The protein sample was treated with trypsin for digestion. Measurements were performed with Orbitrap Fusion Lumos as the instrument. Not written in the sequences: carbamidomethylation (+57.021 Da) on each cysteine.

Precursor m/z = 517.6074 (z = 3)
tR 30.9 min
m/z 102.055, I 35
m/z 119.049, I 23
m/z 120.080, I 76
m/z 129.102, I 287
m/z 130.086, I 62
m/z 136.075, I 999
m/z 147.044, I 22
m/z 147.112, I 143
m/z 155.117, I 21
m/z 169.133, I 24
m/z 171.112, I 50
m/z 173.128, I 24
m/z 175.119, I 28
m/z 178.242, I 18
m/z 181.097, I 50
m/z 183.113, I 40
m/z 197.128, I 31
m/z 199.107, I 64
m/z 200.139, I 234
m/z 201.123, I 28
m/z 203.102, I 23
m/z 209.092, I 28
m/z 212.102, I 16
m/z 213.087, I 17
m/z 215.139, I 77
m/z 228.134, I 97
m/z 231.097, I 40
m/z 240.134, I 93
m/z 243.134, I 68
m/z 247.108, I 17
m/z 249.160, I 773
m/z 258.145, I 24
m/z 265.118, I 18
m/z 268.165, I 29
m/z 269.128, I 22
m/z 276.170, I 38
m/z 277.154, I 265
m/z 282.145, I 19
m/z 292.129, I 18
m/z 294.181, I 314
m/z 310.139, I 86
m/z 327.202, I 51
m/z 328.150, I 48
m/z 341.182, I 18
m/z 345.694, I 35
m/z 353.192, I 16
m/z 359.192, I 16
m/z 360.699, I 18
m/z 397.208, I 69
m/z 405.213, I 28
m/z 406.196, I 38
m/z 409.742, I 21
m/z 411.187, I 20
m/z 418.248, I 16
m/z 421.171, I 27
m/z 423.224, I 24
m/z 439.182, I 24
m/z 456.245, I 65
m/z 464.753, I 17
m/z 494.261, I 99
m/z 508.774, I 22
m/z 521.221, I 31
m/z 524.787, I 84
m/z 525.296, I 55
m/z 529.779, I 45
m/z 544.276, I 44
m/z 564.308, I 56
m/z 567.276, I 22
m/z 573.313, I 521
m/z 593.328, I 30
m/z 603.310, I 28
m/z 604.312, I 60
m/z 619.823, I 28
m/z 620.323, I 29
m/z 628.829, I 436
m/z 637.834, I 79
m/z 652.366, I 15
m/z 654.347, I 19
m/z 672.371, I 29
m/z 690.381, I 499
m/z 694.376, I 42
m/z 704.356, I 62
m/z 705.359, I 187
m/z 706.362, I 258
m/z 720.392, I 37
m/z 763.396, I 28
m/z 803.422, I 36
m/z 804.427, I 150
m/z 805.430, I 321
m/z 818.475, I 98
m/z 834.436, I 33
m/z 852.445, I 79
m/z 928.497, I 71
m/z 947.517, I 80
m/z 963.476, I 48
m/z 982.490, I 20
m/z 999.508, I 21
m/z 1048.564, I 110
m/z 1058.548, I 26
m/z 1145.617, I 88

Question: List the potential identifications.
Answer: YLEPTEKPVAEFK
Probability correct: 99%

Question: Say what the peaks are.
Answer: 147.112 [y1], 294.181 [y2], 423.224 [y3], 494.261 [y4], 593.328 [y5], 690.381 [y6], 345.694 [y6++], 818.475 [y7], 409.742 [y7++], 947.517 [y8], 1048.564 [y9], 524.787 [y9++], 1145.617 [y10], 573.313 [y10++], 637.834 [y11++], 694.376 [y12++], 277.154 [b2], 406.196 [b3], 129.102 [y1-H2O], 130.086 [y1-NH3], 276.170 [y2-H2O], 405.213 [y3-H2O], 672.371 [y6-H2O], 564.308 [y10-H2O++], 628.829 [y11-H2O++], 249.160 [a2], 169.133 [internal PV-CO], 171.112 [internal VA], 181.097 [internal PT-H2O], 197.128 [internal PV], 199.107 [internal PT], 203.102 [internal TE-CO], 213.087 [internal TE-H2O], 215.139 [internal LE-CO], 231.097 [internal TE], 240.134 [internal EK-H2O], 243.134 [internal LE], 258.145 [internal EK], 268.165 [internal PVA], 310.139 [internal EPT-H2O], 328.150 [internal EPT], 341.182 [internal TEK-H2O], 359.192 [internal TEK], 397.208 [internal PVAE], 456.245 [internal PTEK], 544.276 [internal PVAEF], 652.366 [internal PTEKPV], 102.055 [imm. E], 120.080 [imm. F], 136.075 [imm. Y]

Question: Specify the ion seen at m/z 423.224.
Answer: m/z 423.224 is y3: the last 3 residues (EFK), charge 1+.